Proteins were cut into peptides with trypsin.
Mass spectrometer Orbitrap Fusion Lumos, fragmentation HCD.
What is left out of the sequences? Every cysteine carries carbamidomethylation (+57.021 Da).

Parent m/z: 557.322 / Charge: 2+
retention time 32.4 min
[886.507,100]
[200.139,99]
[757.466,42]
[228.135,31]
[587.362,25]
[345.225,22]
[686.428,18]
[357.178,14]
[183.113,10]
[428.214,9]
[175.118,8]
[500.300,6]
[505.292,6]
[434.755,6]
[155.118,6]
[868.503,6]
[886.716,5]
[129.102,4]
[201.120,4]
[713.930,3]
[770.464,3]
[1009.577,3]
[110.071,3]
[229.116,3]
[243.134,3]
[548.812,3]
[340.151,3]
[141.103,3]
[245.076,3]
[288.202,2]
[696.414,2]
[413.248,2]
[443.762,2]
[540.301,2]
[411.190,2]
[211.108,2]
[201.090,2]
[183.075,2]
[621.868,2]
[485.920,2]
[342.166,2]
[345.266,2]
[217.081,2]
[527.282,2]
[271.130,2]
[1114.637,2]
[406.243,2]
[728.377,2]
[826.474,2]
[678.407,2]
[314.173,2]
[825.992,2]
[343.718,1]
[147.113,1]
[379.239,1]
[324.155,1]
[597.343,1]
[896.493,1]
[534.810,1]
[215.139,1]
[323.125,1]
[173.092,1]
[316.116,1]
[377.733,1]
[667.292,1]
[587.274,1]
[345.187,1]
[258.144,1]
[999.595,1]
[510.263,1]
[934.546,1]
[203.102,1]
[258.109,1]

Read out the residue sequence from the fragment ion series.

The neutral mass of the precursor (m/z 557.322, 2+) is 1112.629 Da.

y ladder as read from the C-terminus, with water plus a proton (19.018) as the base:
y1 175.118: +156.100 = R
y2 288.202: +113.084 = L/I
y3 345.225: +57.023 = G
y(n) 587.362: +242.137 = a mass that would fit E + L/I, or K + N
y(n) 686.428: +99.066 = V
y(n) 757.466: +71.038 = A
y(n) 886.507: +129.041 = E
y(n) 999.595: +113.088 = L/I
Remaining mass between the last y ion and MH+: 114.04 = N

In the b series, reading runs from the N-terminus and begins at a proton (1.007):
b2 228.135: +227.128 = a mass that would fit A + R, or L/I + N, or Q + V
b3 357.178: +129.043 = E
b4 428.214: +71.036 = A
b5 527.282: +99.068 = V

Partial sequence: NLEAV(242.137 Da)GLR. I and L are not distinguished.

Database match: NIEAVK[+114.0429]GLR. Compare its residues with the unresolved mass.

The gap of 242.137 is K[+114.0429], calculated 242.138.
Whole peptide: calculated 1112.630 Da, measured 1112.629.

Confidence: confident
Matched peaks: y7 at 886.507 | a2 at 200.139 | y6 at 757.466 | b2 at 228.135 | y4 at 587.362 | y3 at 345.225 | y5 at 686.428 | b3 at 357.178 | b4 at 428.214 | y1 at 175.118 | y8^2 at 500.300 | y7-H2O^2 at 434.755 | y7-H2O at 868.503 | internal IE at 243.134 | prec-NH3^2 at 548.812 | b3-NH3 at 340.151 | y2 at 288.202 | internal AVK[+114.0429] at 413.248 | y7^2 at 443.762 | b4-NH3 at 411.190 | b2-NH3 at 211.108 | b5 at 527.282 | internal IEA at 314.173 | y5^2 at 343.718 | y6^2 at 379.239 | internal IE-CO at 215.139 | y8 at 999.595